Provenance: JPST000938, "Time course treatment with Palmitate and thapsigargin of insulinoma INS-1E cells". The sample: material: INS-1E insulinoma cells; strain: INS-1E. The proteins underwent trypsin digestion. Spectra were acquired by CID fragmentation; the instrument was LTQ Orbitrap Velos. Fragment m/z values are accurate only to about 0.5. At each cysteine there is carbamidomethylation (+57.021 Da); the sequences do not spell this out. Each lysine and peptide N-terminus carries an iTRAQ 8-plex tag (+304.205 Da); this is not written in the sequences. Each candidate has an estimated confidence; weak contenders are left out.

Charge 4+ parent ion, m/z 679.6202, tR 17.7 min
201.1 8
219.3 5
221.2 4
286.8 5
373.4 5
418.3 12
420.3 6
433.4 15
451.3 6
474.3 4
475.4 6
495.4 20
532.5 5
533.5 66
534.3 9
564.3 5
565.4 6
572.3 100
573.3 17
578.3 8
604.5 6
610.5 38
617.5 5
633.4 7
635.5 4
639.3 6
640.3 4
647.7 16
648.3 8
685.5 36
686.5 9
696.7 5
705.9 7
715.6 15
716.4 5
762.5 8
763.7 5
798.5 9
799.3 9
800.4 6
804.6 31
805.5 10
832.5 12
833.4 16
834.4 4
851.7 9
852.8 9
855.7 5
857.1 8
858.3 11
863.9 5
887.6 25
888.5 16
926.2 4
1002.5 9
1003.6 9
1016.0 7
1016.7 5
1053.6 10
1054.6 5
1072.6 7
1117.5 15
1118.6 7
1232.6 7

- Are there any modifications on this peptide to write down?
  The answer is no.

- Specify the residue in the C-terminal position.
  Residue: arginine (R).

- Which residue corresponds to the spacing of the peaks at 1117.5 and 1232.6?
  Gap 115.1: aspartate (D), residue mass 115.0.

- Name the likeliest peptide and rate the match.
  #1 QKAKDDDDSDIPTAQR (prob. 99%)

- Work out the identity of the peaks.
  286.8 -> y5 2+, 433.4 -> b1, 475.4 -> y4, 572.3 -> y5, 573.3 -> y5 isotope, 610.5 -> b8 3+, 685.5 -> y6, 686.5 -> y6 isotope, 715.6 -> b11 3+, 887.6 -> y8, 888.5 -> y8 isotope, 926.2 -> y14 2+, 1002.5 -> y9, 1016.0 -> b10 2+, 1072.6 -> b11 2+, 1117.5 -> y10, 1118.6 -> y10 isotope, 1232.6 -> y11

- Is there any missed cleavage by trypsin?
  2, after K2 and K4.

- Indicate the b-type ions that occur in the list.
  b1, b8, b10 and b11.